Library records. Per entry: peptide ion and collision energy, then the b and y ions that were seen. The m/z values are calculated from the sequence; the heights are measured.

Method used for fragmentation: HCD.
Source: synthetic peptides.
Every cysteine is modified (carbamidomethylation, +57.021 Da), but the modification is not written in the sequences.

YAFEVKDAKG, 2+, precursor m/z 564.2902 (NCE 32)
- 204.134  19 y2
- 235.108  93 b2
- 275.171  51 y3
- 382.176  16 b3
- 390.198  20 y4
- 447.240  72 y8++
- 482.759  37 y9++
- 511.219  15 b4
- 518.293  44 y5
- 617.362  58 y6
- 746.404  50 y7
- 853.409  35 b7
- 893.473  100 y8
- 924.446  22 b8
- 964.510  24 y9

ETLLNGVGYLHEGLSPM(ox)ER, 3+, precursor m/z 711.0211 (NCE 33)
- 175.119  54 y1
- 231.098  58 b2
- 344.182  49 b3
- 536.248  85 y9++
- 548.250  51 y4
- 592.790  26 y10++
- 628.330  6 b6
- 635.282  64 y5
- 674.322  12 y11++
- 702.832  88 y12++
- 748.366  8 y6
- 748.891  60 b14++
- 752.367  28 y13++
- 780.877  86 y14++
- 805.387  96 y7
- 837.899  100 y15++
- 894.441  43 y16++
- 934.430  89 y8
- 950.983  12 y17++
- 1071.489  79 y9
- 1184.573  25 y10
- 1404.658  8 y12

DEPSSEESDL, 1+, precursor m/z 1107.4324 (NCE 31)
- 245.077  17 b2
- 247.129  6 y2
- 334.161  4 y3
- 342.130  9 b3
- 429.162  5 b4
- 463.203  8 y4
- 516.194  7 b5
- 645.236  13 b6
- 679.278  4 y6
- 774.279  12 b7
- 863.363  100 y8

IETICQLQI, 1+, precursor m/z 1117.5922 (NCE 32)
- 243.134  76 b2
- 260.160  21 y2
- 344.182  100 b3
- 373.245  11 y3
- 457.266  35 b4
- 617.296  17 b5
- 661.334  22 y5
- 745.355  64 b6
- 858.439  40 b7

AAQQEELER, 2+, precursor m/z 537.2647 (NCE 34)
- 143.081  36 b2
- 175.119  30 y1
- 271.140  15 b3
- 304.162  26 y2
- 399.199  2 b4
- 417.246  34 y3
- 466.228  3 y7++
- 546.288  41 y4
- 675.331  79 y5
- 803.389  100 y6
- 931.448  33 y7
- 1002.485  3 y8

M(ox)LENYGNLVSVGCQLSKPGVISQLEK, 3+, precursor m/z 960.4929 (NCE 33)
- 147.113  14 y1
- 261.127  43 b2
- 276.155  8 y2
- 389.239  12 y3
- 390.169  33 b3
- 504.212  10 b4
- 517.298  4 y4
- 604.330  25 y5
- 667.276  11 b5
- 717.414  12 y6
- 822.443  10 y15++
- 871.977  10 y16++
- 873.504  5 y8
- 915.493  17 y17++
- 951.424  3 b8
- 965.027  8 y18++
- 970.557  100 y9
- 1021.569  4 y19++
- 1078.591  3 y20++
- 1098.652  9 y10
- 1107.102  5 y21++
- 1185.684  18 y11
- 1298.768  7 y12
- 1426.826  3 y13
- 1643.879  12 y15
- 1829.979  8 y17

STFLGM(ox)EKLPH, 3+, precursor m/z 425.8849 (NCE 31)
- 156.077  73 y1
- 189.087  43 b2
- 253.130  66 y2
- 336.155  2 b3
- 366.214  13 y3
- 385.697  15 y6++
- 414.208  100 y7++
- 470.750  81 y8++
- 494.309  9 y4
- 544.284  45 y9++
- 594.808  2 y10++
- 623.351  14 y5
- 770.387  3 y6
- 827.408  28 y7
- 940.492  4 y8

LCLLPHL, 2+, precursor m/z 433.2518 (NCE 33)
- 269.161  33 y2
- 274.122  26 b2
- 366.214  100 y3
- 367.705  2 b6++
- 376.710  4 y6++
- 387.206  8 b3
- 479.298  12 y4
- 592.382  10 y5
- 734.402  2 b6
- 752.412  16 y6

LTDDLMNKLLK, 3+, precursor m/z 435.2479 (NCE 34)
- 147.113  74 y1
- 187.144  50 y3++
- 215.139  17 b2
- 260.197  41 y2
- 308.213  1 y5++
- 330.166  1 b3
- 373.281  29 y3
- 373.733  7 y6++
- 430.275  23 y7++
- 445.193  22 b4
- 487.789  19 y8++
- 501.376  21 y4
- 545.302  26 y9++
- 595.826  26 y10++
- 615.419  59 y5
- 746.459  100 y6
- 859.543  31 y7
- 931.455  18 b8
- 974.570  33 y8
- 1044.539  4 b9
- 1089.597  8 y9

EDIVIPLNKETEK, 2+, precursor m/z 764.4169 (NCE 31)
- 147.113  4 y1
- 245.077  16 b2
- 358.161  44 b3
- 457.229  34 b4
- 479.764  12 y8++
- 536.306  6 y9++
- 570.313  5 b5
- 585.840  1 y10++
- 634.341  1 y5
- 642.382  3 y11++
- 699.896  1 y12++
- 748.384  3 y6
- 861.468  3 y7
- 958.520  100 y8
- 1071.604  22 y9
- 1170.673  10 y10

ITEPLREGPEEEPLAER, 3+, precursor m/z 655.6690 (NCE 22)
- 215.139  21 b2
- 293.171  10 y5++
- 344.182  4 b3
- 375.199  2 y3
- 488.283  1 y4
- 535.262  3 y9++
- 561.793  3 b10++
- 585.336  23 y5
- 626.314  4 b11++
- 690.836  11 b12++
- 706.344  3 y12++
- 714.378  4 y6
- 762.886  2 y13++
- 811.413  100 y14++
- 843.421  3 y7
- 875.934  75 y15++
- 896.484  2 b8
- 926.458  33 y16++
- 1380.664  2 b12

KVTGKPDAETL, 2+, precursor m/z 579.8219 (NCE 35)
- 132.102  27 y1
- 228.171  32 b2
- 233.150  86 y2
- 329.218  16 b3
- 363.711  5 b7++
- 386.240  11 b4
- 399.229  5 b8++
- 463.751  22 b9++
- 514.275  19 b10++
- 514.335  27 b5
- 645.309  70 y6
- 726.414  16 b7
- 773.404  8 y7
- 797.452  14 b8
- 830.425  16 y8
- 926.494  41 b9
- 931.473  100 y9
- 1027.542  8 b10
- 1030.542  32 y10